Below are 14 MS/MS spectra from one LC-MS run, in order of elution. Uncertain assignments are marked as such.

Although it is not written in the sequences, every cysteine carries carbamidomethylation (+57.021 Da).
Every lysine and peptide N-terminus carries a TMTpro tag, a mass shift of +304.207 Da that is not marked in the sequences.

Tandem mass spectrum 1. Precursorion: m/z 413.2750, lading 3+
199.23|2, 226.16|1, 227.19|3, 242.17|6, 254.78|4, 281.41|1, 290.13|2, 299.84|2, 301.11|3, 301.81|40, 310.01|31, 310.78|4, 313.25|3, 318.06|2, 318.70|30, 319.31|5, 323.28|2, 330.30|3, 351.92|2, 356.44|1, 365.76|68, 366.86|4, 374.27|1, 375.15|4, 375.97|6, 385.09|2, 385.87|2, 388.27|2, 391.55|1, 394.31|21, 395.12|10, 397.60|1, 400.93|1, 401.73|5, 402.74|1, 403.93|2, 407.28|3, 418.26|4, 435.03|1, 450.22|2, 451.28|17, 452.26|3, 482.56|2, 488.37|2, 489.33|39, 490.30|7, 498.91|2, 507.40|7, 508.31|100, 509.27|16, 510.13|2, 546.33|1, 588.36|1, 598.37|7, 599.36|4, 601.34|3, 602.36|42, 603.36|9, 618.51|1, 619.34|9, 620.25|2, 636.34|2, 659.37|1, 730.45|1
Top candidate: ILAAGGK, tentative; else ILAGAGK, speculative
Peak annotations, assuming the first: 301.81 = b3++, 318.70 = y4++, 365.76 = b5++, 394.31 = b6++, 418.26 = b1+, 451.28 = y1+, 452.26 = y1+ isotope, 508.31 = y2+, 509.27 = y2+ isotope, 602.36 = b3+, 603.36 = b3+ isotope, 619.34 = y4-NH3+, 620.25 = y4-NH3+ isotope, 636.34 = y4+

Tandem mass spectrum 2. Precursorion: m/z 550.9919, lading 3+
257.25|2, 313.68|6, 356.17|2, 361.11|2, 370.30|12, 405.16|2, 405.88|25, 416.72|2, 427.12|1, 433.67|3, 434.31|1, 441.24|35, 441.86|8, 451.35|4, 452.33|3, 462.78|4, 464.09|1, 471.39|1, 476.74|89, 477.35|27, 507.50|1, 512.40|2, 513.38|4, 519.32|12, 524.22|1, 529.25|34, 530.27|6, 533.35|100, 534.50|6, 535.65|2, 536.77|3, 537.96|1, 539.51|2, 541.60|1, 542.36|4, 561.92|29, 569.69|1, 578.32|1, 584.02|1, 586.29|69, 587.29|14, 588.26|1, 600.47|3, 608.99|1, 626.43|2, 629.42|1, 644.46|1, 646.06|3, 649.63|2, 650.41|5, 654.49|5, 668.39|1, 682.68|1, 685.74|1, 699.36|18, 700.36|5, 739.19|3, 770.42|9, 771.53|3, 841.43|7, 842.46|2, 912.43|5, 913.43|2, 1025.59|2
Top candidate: AHLLAAALGPAGER, firm
Elemental formula: C67[13C]7H124N20[15N]2O20
Theoretical neutral mass: 1649.9538 Da
Mass error: +0.1 ppm
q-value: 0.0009
Taxon: Homo sapiens
Peak annotations: 313.68 = b3++, 370.30 = b4++, 405.88 = b5++, 441.24 = b6++, 476.74 = b7++, 529.25 = y5+, 530.27 = y5+ isotope, 533.35 = b8++, 561.92 = b9++, 586.29 = y6+, 587.29 = y6+ isotope, 626.43 = b3+, 646.06 = b11++, 699.36 = y7+, 700.36 = y7+ isotope, 739.19 = b13++, 770.42 = y8+, 771.53 = y8+ isotope, 841.43 = y9+, 842.46 = y9+ isotope, 912.43 = y10+, 913.43 = y10+ isotope, 1025.59 = y11+

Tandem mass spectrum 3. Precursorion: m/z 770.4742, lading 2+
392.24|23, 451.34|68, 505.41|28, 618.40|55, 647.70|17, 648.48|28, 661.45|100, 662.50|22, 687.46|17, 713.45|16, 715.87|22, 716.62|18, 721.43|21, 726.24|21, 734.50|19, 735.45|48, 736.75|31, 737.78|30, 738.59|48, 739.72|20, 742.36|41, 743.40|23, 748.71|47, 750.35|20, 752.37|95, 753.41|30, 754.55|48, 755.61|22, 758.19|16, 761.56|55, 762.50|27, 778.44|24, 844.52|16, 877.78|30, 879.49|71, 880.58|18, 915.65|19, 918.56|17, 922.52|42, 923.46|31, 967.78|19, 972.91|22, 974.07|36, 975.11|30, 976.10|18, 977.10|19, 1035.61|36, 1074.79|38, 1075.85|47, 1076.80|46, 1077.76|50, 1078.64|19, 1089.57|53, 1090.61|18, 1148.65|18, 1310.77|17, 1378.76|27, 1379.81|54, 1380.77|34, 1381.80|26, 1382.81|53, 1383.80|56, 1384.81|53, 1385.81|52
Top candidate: SLLCTPIK, firm
Elemental formula: C57[13C]14H124N12[15N]4O18S
Theoretical neutral mass: 1538.9351 Da
Mass error: -0.8 ppm
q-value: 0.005
Taxon: Homo sapiens
Peak annotations: 392.24 = b1+, 451.34 = y1+, 505.41 = b2+, 618.40 = b3+, 661.45 = y3+, 662.50 = y3+ isotope, 761.56 = precursor-H2O++, 762.50 = y4+, 778.44 = b4+, 879.49 = b5+, 880.58 = b5+ isotope, 922.52 = y5+, 923.46 = y5+ isotope, 1035.61 = y6+, 1089.57 = b7+, 1090.61 = b7+ isotope, 1148.65 = y7+

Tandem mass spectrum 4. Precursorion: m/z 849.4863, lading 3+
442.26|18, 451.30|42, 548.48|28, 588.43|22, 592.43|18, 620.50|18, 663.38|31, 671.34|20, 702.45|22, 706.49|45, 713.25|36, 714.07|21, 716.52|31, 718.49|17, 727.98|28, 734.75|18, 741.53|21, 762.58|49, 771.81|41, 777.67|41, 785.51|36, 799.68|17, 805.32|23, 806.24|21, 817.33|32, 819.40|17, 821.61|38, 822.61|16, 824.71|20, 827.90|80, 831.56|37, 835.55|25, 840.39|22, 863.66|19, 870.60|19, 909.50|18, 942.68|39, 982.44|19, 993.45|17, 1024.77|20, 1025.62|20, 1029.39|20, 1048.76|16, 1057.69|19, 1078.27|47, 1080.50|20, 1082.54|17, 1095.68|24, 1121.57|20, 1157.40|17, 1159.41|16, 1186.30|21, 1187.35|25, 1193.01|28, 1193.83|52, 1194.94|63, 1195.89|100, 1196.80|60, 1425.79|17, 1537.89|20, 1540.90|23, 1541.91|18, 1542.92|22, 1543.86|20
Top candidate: SPAAMFLVGEGSPDKK, firm
Elemental formula: C96[13C]21H191N21[15N]6O32S
Theoretical neutral mass: 2545.4396 Da
Mass error: -1.0 ppm
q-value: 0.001
Taxon: Homo sapiens
Peak annotations: 442.26 = y2++, 451.30 = y1+, 548.48 = y4++, 620.50 = y6++, 663.38 = y13+++, 713.25 = y8++, 762.58 = b5+, 819.40 = y10++, 909.50 = b6+, 1029.39 = y14++, 1048.76 = b15++, 1078.27 = y15++, 1095.68 = y4+, 1121.57 = b8+, 1425.79 = y8+

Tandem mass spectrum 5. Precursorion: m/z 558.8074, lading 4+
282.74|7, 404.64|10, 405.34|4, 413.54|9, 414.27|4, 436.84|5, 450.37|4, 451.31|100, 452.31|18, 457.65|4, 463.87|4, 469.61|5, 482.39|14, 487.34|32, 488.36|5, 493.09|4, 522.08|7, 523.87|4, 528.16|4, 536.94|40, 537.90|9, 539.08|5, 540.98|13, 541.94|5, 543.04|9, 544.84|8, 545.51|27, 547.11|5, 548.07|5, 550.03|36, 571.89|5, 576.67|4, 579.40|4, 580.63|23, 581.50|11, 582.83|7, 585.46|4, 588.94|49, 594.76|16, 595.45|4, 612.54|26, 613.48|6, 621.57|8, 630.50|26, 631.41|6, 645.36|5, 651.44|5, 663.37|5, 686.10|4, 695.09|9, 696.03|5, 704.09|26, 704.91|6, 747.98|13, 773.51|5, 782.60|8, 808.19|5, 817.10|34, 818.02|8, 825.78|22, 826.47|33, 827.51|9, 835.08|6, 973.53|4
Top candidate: AISSYFVSTM(ox)SSSIK, firm
Elemental formula: C87[13C]14H164N18[15N]4O31S
Theoretical neutral mass: 2231.2005 Da
Mass error: +0.0 ppm
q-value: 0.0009
Taxon: Homo sapiens
Peak annotations: 451.31 = y1+, 452.31 = y1+ isotope, 536.94 = b7++, 580.63 = b8++ or y8++, 630.50 = y9++, 645.36 = b4-H2O+, 651.44 = y3+, 663.37 = b4+, 704.09 = y10++, 747.98 = b11++, 782.60 = b12-H2O++, 826.47 = b5+, 827.51 = b5+ isotope, 835.08 = b13++, 973.53 = b6+

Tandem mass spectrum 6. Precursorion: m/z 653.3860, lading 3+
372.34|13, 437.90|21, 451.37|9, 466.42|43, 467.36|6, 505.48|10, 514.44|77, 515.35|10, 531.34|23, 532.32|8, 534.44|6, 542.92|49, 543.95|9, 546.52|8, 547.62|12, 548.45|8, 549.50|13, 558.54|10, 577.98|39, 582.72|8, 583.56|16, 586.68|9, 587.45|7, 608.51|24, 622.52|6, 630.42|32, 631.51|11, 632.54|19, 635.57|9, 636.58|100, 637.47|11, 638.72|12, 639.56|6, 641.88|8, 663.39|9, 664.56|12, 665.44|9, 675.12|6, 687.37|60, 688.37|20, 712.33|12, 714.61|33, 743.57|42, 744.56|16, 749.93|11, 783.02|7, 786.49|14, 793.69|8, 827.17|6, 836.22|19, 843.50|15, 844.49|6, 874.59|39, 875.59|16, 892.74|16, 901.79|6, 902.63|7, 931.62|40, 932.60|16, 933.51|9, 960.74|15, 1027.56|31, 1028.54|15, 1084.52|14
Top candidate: LIVLMGPSGVGVNELR, firm
Elemental formula: C81[13C]7H153N21[15N]2O24S
Theoretical neutral mass: 1957.1355 Da
Mass error: +0.3 ppm
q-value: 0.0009
Taxon: Homo sapiens
Peak annotations: 514.44 = y10++, 531.34 = y4+, 532.32 = y4+ isotope, 542.92 = y11++, 549.50 = b8-H2O++, 558.54 = b8++, 577.98 = b9-H2O++, 608.51 = y12++, 630.42 = y5+, 631.51 = y5+ isotope, 636.58 = b10++, 687.37 = y6+, 688.37 = y6+ isotope, 714.61 = b12++ or y14++, 743.57 = b4+, 744.56 = b4+ isotope, 786.49 = y7+, 827.17 = b14-H2O++, 836.22 = b14++, 843.50 = y8+, 844.49 = y8+ isotope, 874.59 = b5+, 875.59 = b5+ isotope, 892.74 = b15++, 931.62 = b6+, 932.60 = b6+ isotope, 1027.56 = y10+, 1028.54 = y10+ isotope, 1084.52 = y11+

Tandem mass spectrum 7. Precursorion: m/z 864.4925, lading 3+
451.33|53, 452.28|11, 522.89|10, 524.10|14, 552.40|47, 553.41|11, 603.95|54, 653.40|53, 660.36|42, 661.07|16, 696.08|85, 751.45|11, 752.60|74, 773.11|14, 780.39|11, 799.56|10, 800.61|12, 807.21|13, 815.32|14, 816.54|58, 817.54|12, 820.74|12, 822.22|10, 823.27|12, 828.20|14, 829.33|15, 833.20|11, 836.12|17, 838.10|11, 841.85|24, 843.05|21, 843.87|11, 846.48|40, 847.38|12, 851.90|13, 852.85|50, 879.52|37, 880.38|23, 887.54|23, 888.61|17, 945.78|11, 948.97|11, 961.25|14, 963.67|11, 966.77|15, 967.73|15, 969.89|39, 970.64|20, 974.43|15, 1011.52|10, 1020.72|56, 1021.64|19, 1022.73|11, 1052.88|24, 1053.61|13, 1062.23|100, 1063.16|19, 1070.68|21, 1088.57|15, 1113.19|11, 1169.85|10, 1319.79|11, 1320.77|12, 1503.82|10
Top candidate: TM(ox)ELLINAIAINSAYTTK, firm
Elemental formula: C103[13C]14H197N23[15N]4O35S
Theoretical neutral mass: 2590.4537 Da
Mass error: +0.8 ppm
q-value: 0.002
Taxon: Homo sapiens
Peak annotations: 451.33 = y1+, 452.28 = y1+ isotope, 552.40 = y2+, 603.95 = b8++, 653.40 = y3+, 660.36 = b9++, 696.08 = b10++, 752.60 = b11++, 800.61 = b12-H2O++, 816.54 = y4+, 817.54 = y4+ isotope, 852.85 = b13++, 879.52 = b14-H2O++, 887.54 = y5+, 961.25 = b15-H2O++, 969.89 = b15++, 974.43 = y6+, 1020.72 = b16++, 1062.23 = b17-H2O++, 1088.57 = y7+, 1319.79 = b9+, 1503.82 = b11+

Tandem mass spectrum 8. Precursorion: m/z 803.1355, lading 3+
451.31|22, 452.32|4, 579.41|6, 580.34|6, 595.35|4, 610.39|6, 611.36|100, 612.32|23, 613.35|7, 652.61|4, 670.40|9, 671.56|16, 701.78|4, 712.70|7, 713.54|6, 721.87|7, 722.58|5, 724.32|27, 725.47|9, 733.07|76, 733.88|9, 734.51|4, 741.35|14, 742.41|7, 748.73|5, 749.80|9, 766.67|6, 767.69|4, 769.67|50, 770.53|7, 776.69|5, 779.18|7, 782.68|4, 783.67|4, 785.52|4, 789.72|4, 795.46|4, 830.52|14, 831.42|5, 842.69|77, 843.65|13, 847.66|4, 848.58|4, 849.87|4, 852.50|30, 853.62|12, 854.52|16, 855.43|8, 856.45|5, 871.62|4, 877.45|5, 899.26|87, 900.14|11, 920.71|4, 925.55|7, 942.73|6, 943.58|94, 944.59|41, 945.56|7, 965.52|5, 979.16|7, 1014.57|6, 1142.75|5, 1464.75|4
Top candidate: DLPTVLPPGFTIGAICK, firm
Elemental formula: C99[13C]14H185N21[15N]4O29S
Theoretical neutral mass: 2406.3842 Da
Mass error: +0.2 ppm
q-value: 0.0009
Taxon: Homo sapiens
Peak annotations: 451.31 = y1+, 452.32 = y1+ isotope, 611.36 = y2+, 612.32 = y2+ isotope, 671.56 = b10++, 721.87 = b11++, 733.07 = y11++, 769.67 = b12-H2O++, 795.46 = y4+, 830.52 = b5+, 831.42 = b5+ isotope, 842.69 = b14++, 852.50 = y5+, 853.62 = y5+ isotope, 899.26 = b15++, 925.55 = b6-H2O+, 943.58 = b6+, 944.59 = b6+ isotope, 965.52 = y6+, 979.16 = b16++, 1464.75 = y11+

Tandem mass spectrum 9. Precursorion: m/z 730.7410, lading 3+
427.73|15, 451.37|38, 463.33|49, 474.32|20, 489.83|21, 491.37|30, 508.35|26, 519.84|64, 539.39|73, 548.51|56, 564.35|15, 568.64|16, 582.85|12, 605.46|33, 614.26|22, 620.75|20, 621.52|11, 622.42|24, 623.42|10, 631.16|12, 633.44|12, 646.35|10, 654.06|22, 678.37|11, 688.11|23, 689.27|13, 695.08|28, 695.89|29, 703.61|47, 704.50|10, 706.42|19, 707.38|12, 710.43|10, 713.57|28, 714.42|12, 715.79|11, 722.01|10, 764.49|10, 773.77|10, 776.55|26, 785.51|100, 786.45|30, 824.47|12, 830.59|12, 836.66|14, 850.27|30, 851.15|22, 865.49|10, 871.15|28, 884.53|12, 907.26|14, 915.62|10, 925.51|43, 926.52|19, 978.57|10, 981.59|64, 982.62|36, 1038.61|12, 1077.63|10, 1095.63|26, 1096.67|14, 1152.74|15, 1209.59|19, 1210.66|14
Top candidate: LECFALGNPVPTIIWR, firm
Elemental formula: C96[13C]7H161N23[15N]2O25S
Theoretical neutral mass: 2189.1992 Da
Mass error: +0.9 ppm
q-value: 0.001
Taxon: Homo sapiens
Peak annotations: 463.33 = b5++, 474.32 = y3+, 491.37 = y8++, 519.84 = b6++, 548.51 = y9++, 605.46 = b8++, 633.44 = y11++, 654.06 = b9++, 703.61 = b10++, 785.51 = y6+, 786.45 = y6+ isotope, 884.53 = y7+, 915.62 = b14++, 925.51 = b5+, 926.52 = b5+ isotope, 981.59 = y8+, 982.62 = y8+ isotope, 1038.61 = b6+, 1077.63 = b7-H2O+ or y9-H2O+, 1095.63 = b7+ or y9+, 1152.74 = y10+, 1209.59 = b8+, 1210.66 = b8+ isotope

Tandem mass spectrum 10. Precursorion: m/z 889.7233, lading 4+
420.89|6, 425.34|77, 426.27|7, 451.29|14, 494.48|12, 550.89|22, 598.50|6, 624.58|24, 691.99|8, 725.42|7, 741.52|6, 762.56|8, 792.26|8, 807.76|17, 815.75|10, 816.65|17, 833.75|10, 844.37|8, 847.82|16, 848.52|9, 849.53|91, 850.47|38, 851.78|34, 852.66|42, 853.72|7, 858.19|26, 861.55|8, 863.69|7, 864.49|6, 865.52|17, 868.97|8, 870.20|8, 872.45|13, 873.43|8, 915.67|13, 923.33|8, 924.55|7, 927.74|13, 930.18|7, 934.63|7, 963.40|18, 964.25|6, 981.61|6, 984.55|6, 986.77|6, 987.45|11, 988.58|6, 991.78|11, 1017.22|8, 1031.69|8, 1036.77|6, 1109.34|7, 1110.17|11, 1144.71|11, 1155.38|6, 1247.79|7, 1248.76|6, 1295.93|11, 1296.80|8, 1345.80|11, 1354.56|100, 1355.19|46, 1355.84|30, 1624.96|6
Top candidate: HGDLLFLFPSSLAGPSSEMETSVPPGFK, good
Elemental formula: C151[13C]14H253N33[15N]4O47S
Theoretical neutral mass: 3554.8616 Da
Mass error: +0.7 ppm
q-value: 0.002
Taxon: Homo sapiens
Peak annotations: 420.89 = b5++, 425.34 = y5++, 451.29 = y1+, 494.48 = b6++, 550.89 = b7++, 598.50 = y2+, 624.58 = b8++, 816.65 = b12++, 849.53 = y5+, 850.47 = y5+ isotope, 851.78 = b13++, 927.74 = y15++, 963.40 = y16++ or b16-H2O++, 987.45 = b6+, 988.58 = b6+ isotope, 1155.38 = y20++, 1247.79 = b8+, 1248.76 = b8+ isotope, 1354.56 = b23++

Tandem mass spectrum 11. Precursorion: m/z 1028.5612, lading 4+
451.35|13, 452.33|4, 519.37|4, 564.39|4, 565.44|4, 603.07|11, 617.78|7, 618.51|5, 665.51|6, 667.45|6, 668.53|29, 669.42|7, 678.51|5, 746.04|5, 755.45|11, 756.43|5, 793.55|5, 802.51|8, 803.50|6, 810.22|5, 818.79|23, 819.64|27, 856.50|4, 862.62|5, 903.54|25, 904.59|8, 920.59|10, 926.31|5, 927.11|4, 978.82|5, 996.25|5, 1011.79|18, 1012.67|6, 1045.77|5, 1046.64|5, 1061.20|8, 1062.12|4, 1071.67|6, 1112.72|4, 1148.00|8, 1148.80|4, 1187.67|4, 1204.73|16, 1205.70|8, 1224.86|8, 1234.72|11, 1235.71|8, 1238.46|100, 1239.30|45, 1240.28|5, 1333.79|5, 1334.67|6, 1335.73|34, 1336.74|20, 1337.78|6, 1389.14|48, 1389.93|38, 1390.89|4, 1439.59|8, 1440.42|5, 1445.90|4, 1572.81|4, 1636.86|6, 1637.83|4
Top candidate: LTPSVTPAYTPGFPSGLVPNFSSGVEPNSLQTLK, good
Elemental formula: C176[13C]14H298N40[15N]4O56
Theoretical neutral mass: 4110.2174 Da
Mass error: -0.4 ppm
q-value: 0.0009
Taxon: Homo sapiens
Peak annotations: 451.35 = y1+, 452.33 = y1+ isotope, 519.37 = b2+, 564.39 = y2+, 603.07 = y8++, 665.51 = y3+, 667.45 = y9++, 668.53 = b10++, 793.55 = y4+, 802.51 = b5+, 903.54 = b6+, 904.59 = b6+ isotope, 996.25 = b17++, 1011.79 = y16++, 1045.77 = b18++, 1061.20 = y17++, 1071.67 = b8+, 1187.67 = y8-NH3+, 1204.73 = y8+, 1205.70 = y8+ isotope, 1224.86 = b21++, 1234.72 = b9+, 1235.71 = b9+ isotope, 1238.46 = y21++, 1333.79 = y9+, 1335.73 = b10+, 1336.74 = b10+ isotope, 1389.14 = y24++, 1636.86 = b13+, 1637.83 = b13+ isotope

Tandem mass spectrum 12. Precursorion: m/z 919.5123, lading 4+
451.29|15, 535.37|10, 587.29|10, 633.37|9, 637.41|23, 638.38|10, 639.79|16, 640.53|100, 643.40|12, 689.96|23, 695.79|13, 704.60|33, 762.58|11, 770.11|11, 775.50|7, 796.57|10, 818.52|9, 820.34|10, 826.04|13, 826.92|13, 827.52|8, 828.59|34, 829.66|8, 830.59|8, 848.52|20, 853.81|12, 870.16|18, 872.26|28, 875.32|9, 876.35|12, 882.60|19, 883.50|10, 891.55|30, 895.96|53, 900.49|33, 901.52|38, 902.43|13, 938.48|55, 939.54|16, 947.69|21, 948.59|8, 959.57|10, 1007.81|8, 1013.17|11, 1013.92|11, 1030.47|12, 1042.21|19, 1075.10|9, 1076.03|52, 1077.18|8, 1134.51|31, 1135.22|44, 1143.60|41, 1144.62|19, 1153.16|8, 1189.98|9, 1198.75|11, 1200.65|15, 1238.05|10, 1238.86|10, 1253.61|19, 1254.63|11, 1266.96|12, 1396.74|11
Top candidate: EAQYYAIGPLLEQLENMQPLKGEK, firm
Elemental formula: C148[13C]21H271N33[15N]6O48S
Theoretical neutral mass: 3674.0211 Da
Mass error: -0.3 ppm
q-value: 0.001
Taxon: Homo sapiens
Peak annotations: 451.29 = y1+, 535.37 = y4++, 633.37 = b3+, 637.41 = y3+, 638.38 = y3+ isotope, 640.53 = y6++, 704.60 = y7++, 770.11 = y8++, 796.57 = b4+, 826.04 = y16+++, 826.92 = b12++ or y9++, 938.48 = b14-H2O++, 947.69 = b14++, 959.57 = b5+, 1030.47 = b6+, 1134.51 = b17++, 1143.60 = b7+, 1144.62 = b7+ isotope, 1198.75 = b18++, 1200.65 = b8+, 1238.05 = y16++ or b19-H2O++, 1266.96 = y17++

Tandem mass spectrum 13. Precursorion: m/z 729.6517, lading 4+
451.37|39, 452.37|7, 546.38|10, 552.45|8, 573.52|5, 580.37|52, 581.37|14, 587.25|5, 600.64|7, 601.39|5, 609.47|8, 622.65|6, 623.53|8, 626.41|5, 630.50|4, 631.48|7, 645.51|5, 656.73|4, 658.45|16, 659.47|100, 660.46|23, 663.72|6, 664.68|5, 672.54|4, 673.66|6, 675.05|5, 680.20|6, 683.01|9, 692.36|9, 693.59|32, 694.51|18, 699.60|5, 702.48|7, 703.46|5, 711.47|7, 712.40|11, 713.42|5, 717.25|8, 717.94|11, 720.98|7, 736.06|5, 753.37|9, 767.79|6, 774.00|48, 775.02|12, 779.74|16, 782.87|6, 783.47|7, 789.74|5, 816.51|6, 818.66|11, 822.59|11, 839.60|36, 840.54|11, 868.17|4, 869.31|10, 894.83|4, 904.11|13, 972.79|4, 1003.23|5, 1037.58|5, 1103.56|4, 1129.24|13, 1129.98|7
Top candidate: QIIPPGFCTNTNDFLSLLEK, good
Elemental formula: C120[13C]14H213N27[15N]4O38S
Theoretical neutral mass: 2914.5760 Da
Mass error: +0.6 ppm
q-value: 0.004
Taxon: Homo sapiens
Peak annotations: 451.37 = y1+, 452.37 = y1+ isotope, 546.38 = b2+, 580.37 = y2+, 581.37 = y2+ isotope, 609.47 = b8++, 631.48 = a3+, 659.47 = b3+, 660.46 = b3+ isotope, 693.59 = y3+, 694.51 = y3+ isotope, 717.25 = b10++, 1129.24 = y17++

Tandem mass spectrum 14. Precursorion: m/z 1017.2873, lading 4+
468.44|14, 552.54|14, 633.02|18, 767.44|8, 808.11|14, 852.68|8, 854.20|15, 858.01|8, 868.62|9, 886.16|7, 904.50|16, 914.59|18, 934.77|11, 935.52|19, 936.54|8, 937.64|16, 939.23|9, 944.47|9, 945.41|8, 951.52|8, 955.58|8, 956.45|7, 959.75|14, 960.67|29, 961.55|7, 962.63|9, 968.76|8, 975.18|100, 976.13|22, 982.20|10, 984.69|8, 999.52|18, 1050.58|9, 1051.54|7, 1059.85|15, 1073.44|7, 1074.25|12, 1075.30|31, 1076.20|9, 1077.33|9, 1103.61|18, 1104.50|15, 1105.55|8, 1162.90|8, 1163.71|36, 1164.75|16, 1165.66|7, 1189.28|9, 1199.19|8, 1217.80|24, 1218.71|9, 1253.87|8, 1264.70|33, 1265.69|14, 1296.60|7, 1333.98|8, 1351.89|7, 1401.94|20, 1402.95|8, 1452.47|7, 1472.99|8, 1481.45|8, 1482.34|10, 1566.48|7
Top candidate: VTTAMELITPISAGDLLSPDSVLSCLYPGDHGK, good
Elemental formula: C167[13C]14H295N39[15N]4O57S2
Theoretical neutral mass: 4065.1300 Da
Mass error: -2.4 ppm
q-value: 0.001
Taxon: Homo sapiens
Peak annotations: 633.02 = b9++, 914.59 = y6+, 937.64 = b6+, 959.75 = b16++, 968.76 = y25+++, 975.18 = y15++, 1050.58 = b7+, 1051.54 = b7+ isotope, 1059.85 = b18++, 1075.30 = y17++, 1163.71 = b8+, 1164.75 = b8+ isotope, 1189.28 = y19++, 1217.80 = y20++, 1264.70 = b9+, 1265.69 = b9+ isotope, 1296.60 = y22++, 1401.94 = y24++, 1452.47 = y25++

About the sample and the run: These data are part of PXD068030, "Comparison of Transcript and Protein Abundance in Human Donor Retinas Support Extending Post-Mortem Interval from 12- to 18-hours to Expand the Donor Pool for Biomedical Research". Sample organism: Homo sapiens. Experimental condition: material: retina (macular punch inferior to fovea); mixed in multiplex: post-mortem interval 12 h and 18 h, 7 donors; fraction: high pH fraction 33% acetonitrile. The peptides come from proteins digested with trypsin. Instrument: Orbitrap Eclipse; fragmentation: CID. Fragment m/z values are accurate only to about 0.5.